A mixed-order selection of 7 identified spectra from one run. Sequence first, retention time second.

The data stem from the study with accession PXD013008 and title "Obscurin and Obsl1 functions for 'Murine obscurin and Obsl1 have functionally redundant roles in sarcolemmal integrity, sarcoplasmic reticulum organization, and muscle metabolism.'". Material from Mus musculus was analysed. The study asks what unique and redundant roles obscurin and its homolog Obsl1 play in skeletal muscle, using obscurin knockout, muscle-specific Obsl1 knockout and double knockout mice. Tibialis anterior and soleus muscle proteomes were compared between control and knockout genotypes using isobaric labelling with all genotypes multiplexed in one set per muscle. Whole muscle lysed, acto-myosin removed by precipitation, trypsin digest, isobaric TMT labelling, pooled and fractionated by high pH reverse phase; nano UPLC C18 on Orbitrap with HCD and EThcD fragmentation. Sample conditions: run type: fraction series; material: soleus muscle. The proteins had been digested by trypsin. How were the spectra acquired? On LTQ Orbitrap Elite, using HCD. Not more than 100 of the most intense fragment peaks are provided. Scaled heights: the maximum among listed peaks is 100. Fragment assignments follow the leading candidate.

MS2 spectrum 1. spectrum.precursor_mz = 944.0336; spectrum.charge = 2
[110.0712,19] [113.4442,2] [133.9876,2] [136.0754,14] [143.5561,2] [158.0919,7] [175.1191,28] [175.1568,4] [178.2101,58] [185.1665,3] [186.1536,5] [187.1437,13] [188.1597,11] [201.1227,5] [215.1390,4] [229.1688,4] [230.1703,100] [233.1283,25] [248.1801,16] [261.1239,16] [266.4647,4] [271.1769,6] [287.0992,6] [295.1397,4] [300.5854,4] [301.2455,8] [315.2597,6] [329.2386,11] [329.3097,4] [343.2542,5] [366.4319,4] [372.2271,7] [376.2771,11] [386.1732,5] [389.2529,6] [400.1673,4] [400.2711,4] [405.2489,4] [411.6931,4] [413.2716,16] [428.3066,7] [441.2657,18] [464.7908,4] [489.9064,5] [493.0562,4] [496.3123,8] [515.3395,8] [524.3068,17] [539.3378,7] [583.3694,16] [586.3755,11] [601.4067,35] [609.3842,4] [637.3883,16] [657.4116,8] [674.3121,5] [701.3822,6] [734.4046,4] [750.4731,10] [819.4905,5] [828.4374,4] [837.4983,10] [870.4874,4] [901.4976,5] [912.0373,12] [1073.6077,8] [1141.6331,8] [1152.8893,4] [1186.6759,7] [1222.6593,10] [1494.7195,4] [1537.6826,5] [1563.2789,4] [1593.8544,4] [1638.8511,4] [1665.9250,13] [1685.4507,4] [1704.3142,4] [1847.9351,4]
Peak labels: 158.0919 y1-NH3+, 175.1191 y1+, 230.1703 cleaved tag, 271.1769 y2-NH3+, 372.2271 y3-NH3+, 389.2529 y3+, 413.2716 a2+, 441.2657 b2+, 524.3068 b3-CH4SO+, 601.4067 y5+, 637.3883 b4-CH4SO+, 701.3822 b4+, 750.4731 b5-CH4SO+, 837.4983 b6-CH4SO+, 901.4976 b6+, 912.0373 precursor-CH4SO++, 1073.6077 y10+, 1186.6759 y11+, 1222.6593 b10-CH4SO+
Peptide call: [+229.1629]-PNM[+15.9949]IISVNGDLVTIR
Match confidence: confident, 99%
tR = 59.8 min

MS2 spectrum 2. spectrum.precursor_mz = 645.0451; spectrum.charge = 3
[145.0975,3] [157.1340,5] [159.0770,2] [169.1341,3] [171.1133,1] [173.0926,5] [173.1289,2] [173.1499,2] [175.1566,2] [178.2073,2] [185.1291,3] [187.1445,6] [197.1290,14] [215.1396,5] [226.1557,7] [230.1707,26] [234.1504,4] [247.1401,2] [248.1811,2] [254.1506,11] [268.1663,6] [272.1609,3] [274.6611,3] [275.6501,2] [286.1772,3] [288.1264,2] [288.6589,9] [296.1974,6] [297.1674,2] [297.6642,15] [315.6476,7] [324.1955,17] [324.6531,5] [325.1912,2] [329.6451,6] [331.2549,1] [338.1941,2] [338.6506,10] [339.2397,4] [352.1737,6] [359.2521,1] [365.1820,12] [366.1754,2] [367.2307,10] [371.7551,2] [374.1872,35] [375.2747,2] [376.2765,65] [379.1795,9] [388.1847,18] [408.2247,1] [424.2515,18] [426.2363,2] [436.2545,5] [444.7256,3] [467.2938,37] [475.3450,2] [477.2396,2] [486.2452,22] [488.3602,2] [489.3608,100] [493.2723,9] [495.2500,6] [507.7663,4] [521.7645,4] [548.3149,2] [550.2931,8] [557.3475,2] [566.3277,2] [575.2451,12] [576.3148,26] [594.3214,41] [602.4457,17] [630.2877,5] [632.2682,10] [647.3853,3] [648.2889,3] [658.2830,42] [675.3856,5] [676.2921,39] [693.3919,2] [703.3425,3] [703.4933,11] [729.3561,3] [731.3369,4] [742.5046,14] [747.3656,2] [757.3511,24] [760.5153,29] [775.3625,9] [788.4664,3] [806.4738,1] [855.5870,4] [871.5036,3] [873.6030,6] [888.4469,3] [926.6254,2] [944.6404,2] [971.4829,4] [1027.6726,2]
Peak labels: 145.0975 internal TA-CO, 157.1340 internal AL-CO, 159.0770 internal GT, 171.1133 internal LG, 173.0926 internal TA, 185.1291 internal AL, 187.1445 internal LT-CO, 197.1290 internal LT-H2O, 215.1396 internal LT, 230.1707 cleaved tag, 254.1506 internal LGT-H2O, 268.1663 internal LTA-H2O, 272.1609 internal LGT, 286.1772 internal LTA, 288.1264 b3++, 329.6451 b4-H2O++, 338.6506 b4++, 359.2521 y1-NH3+, 367.2307 b1+, 371.7551 y5-H2O++, 376.2765 y1+, 379.1795 b5-H2O++, 388.1847 b5++, 424.2515 b2+, 444.7256 b6++, 486.2452 b7-H2O++, 489.3608 y2+, 495.2500 b7++, 521.7645 b8-H2O++, 575.2451 b3+, 602.4457 y3+, 658.2830 b4-H2O+, 676.2921 b4+, 703.4933 y4+, 742.5046 y5-H2O+, 747.3656 a5+, 757.3511 b5-H2O+, 760.5153 y5+, 775.3625 b5+, 855.5870 y6-H2O+, 873.6030 y6+, 888.4469 b6+, 926.6254 y7-H2O+, 944.6404 y7+, 971.4829 b7-H2O+, 1027.6726 y8-H2O+
Peptide call: [+229.1629]-HGC[+47.9847]TVLTALGTILK[+229.1629]
Match confidence: probable, 90%
tR = 81.2 min

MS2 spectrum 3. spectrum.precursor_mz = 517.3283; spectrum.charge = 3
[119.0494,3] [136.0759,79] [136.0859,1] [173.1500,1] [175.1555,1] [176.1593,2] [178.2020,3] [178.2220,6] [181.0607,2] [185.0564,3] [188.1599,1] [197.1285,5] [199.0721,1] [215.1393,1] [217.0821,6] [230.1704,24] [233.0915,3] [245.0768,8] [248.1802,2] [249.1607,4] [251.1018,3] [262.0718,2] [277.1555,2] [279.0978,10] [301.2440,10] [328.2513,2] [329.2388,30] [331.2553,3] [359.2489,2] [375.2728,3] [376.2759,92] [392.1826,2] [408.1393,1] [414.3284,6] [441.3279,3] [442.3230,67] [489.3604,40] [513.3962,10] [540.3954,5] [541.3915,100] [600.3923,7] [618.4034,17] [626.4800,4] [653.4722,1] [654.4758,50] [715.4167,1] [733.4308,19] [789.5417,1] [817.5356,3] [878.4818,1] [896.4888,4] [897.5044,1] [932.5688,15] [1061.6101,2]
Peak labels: 136.0759 imm. Y, 217.0821 internal DE-CO, 230.1704 cleaved tag, 245.0768 internal DE, 249.1607 internal LY-CO, 251.1018 internal YD-CO, 277.1555 internal LY, 279.0978 internal YD, 301.2440 a1+, 329.2388 b1+, 359.2489 y1-NH3+, 376.2759 y1+, 392.1826 internal LYD, 408.1393 internal YDE, 414.3284 a2+, 442.3230 b2+, 489.3604 y2+, 513.3962 a3+, 541.3915 b3+, 600.3923 y3-H2O+, 618.4034 y3+, 626.4800 a4+, 654.4758 b4+, 715.4167 y4-H2O+, 733.4308 y4+, 789.5417 a5+, 817.5356 b5+, 878.4818 y5-H2O+, 896.4888 y5+, 932.5688 b6+, 1061.6101 b7+
Peptide call: [+229.1629]-VLVLYDEIK[+229.1629]
Match confidence: probable, 90%
tR = 70.8 min

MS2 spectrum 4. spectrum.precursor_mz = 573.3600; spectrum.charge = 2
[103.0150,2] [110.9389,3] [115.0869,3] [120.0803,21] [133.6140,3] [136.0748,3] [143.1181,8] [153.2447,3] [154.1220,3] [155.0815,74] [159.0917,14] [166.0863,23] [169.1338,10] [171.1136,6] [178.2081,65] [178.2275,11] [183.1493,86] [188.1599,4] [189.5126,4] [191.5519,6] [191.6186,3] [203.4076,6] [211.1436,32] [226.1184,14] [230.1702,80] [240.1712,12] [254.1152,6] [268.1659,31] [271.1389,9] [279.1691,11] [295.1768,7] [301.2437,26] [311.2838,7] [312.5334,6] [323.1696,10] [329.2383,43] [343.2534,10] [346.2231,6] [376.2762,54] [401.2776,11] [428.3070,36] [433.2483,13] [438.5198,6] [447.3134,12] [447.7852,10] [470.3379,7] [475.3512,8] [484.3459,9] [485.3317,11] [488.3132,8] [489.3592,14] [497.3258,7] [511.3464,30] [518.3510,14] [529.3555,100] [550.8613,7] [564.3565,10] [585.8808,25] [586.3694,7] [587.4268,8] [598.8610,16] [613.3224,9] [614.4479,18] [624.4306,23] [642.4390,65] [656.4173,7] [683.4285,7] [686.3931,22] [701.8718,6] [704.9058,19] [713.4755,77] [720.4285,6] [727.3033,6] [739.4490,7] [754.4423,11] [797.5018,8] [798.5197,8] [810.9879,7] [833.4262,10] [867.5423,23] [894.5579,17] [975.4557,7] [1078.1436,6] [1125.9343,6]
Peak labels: 120.0803 imm. F, 166.0863 y1+, 226.1184 internal APG, 230.1702 cleaved tag, 268.1659 internal PGL, 279.1691 y2+, 301.2437 a1+, 329.2383 b1+, 428.3070 b2+, 433.2483 y4+, 511.3464 b3-H2O+, 529.3555 b3+, 564.3565 precursor-H2O++, 614.4479 a4+, 624.4306 b4-H2O+, 642.4390 b4+, 713.4755 b5+, 867.5423 b7+
Peptide call: [+229.1629]-VVTIAPGLF
Match confidence: confident, 99%
tR = 79.8 min

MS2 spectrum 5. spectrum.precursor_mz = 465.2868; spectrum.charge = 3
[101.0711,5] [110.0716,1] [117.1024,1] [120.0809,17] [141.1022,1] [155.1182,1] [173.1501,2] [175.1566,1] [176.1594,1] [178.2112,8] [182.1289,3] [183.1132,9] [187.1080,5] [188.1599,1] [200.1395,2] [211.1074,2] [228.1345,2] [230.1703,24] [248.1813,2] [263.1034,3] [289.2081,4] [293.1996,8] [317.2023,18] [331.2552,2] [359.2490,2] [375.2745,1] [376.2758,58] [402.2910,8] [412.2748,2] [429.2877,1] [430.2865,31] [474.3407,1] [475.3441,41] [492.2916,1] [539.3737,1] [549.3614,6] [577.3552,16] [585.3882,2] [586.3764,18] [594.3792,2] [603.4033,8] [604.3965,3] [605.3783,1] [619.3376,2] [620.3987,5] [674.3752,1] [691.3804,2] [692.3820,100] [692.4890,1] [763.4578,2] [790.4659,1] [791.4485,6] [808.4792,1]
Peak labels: 101.0711 imm. Q, 120.0809 imm. F, 200.1395 internal VQ-CO, 228.1345 internal VQ, 230.1703 cleaved tag, 263.1034 internal FD, 289.2081 a1+, 317.2023 b1+, 359.2490 y1-NH3+, 376.2758 y1+, 402.2910 a2+, 412.2748 b2-H2O+, 430.2865 b2+, 475.3441 y2+, 549.3614 a3+, 577.3552 b3+, 585.3882 y3-H2O+, 586.3764 y3-NH3+, 603.4033 y3+, 674.3752 b4-H2O+, 692.3820 b4+, 763.4578 a5+, 791.4485 b5+
Peptide call: [+229.1629]-SLFDVQVK[+229.1629]
Match confidence: confident, 99%
tR = 55.4 min

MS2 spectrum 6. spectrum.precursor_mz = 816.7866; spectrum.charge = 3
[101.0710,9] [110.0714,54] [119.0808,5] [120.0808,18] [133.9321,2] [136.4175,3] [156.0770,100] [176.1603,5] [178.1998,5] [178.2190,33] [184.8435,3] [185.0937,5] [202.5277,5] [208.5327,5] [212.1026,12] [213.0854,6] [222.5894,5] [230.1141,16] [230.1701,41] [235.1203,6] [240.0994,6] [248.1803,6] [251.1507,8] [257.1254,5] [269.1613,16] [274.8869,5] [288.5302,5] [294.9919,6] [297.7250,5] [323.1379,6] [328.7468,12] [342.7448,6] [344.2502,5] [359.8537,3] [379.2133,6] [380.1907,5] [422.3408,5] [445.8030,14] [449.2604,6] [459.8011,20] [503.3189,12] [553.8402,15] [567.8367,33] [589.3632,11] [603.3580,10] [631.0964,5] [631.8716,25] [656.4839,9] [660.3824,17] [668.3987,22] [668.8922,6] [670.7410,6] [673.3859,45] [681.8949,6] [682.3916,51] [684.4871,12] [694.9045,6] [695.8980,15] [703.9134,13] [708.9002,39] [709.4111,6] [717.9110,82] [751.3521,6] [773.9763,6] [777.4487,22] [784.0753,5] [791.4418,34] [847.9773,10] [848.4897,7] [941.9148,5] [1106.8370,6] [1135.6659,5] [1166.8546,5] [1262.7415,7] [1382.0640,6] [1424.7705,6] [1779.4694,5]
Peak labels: 101.0710 imm. Q, 110.0714 imm. H, 120.0808 imm. F, 156.0770 y1+, 212.1026 internal QT-H2O, 230.1141 internal QT, 230.1701 cleaved tag, 235.1203 internal PH, 251.1507 y2-H2O+, 257.1254 internal QQ, 269.1613 y2+, 342.7448 b2++, 380.1907 y3-NH3+, 459.8011 b4++, 503.3189 b5++, 567.8367 b6++, 603.3580 b7++, 631.8716 b8++, 656.4839 a2+, 673.3859 b9-H2O++, 682.3916 b9++, 684.4871 b2+, 708.9002 b10-H2O++, 717.9110 b10++, 791.4418 b11++, 847.9773 b12++, 1262.7415 b8+
Peptide call: [+229.1629]-PK[+229.1629]PHSEAGTAFIQTQQLH
Match confidence: confident, 99%
tR = 33.9 min

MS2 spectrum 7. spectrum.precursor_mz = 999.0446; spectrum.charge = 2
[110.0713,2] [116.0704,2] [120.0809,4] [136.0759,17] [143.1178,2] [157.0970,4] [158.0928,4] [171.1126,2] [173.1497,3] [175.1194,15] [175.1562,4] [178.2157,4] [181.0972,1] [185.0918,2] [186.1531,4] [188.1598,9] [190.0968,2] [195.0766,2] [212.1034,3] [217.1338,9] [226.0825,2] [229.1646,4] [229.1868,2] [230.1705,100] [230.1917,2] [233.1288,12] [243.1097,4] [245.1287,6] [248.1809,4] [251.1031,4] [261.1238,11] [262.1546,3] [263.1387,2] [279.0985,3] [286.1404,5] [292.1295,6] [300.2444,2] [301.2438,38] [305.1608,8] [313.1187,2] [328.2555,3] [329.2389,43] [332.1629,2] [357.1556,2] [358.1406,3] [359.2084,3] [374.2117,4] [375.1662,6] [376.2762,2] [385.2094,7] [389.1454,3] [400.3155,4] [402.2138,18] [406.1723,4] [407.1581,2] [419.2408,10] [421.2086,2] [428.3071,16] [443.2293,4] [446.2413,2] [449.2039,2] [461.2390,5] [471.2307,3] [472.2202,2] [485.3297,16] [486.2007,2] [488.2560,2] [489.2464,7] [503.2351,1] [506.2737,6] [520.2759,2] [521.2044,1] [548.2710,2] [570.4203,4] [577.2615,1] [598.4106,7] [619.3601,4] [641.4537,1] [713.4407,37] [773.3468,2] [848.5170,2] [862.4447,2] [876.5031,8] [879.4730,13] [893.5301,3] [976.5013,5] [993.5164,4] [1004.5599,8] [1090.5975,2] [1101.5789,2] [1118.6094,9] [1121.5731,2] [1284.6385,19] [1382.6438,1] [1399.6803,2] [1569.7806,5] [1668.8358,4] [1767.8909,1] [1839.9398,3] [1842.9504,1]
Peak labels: 120.0809 imm. F, 136.0759 imm. Y, 143.1178 internal GL-CO, 157.0970 internal VG, 158.0928 y1-NH3+, 171.1126 internal GL, 175.1194 y1+, 185.0918 internal SP, 212.1034 internal NP, 217.1338 internal PF-CO, 230.1705 cleaved tag, 233.1288 internal PY-CO, 243.1097 internal QN, 245.1287 internal PF, 251.1031 internal DY-CO, 261.1238 internal PY, 279.0985 internal DY, 286.1404 internal GLD, 292.1295 internal YQ, 301.2438 a1+, 305.1608 y2-NH3+, 329.2389 b1+, 332.1629 internal SPF, 375.1662 internal NPY, 385.2094 internal VGLD, 400.3155 a2+, 402.2138 y3-NH3+, 406.1723 internal YQN, 407.1581 internal DYQ, 419.2408 y3+, 428.3071 b2+, 449.2039 internal GLDY, 461.2390 internal PYLS, 485.3297 b3+, 489.2464 y4-NH3+, 506.2737 y4+, 570.4203 a4+, 598.4106 b4+, 619.3601 y5+, 713.4407 b5+, 862.4447 y7-NH3+, 876.5031 b6+, 879.4730 y7+, 993.5164 y8+, 1004.5599 b7+, 1101.5789 b8-NH3+, 1118.6094 b8+, 1121.5731 y9+, 1284.6385 y10+, 1382.6438 y11-NH3+, 1569.7806 y13+, 1668.8358 y14+
Peptide call: [+229.1629]-VVGLDYQNPYLSPFR
Match confidence: probable, 90%
tR = 70.4 min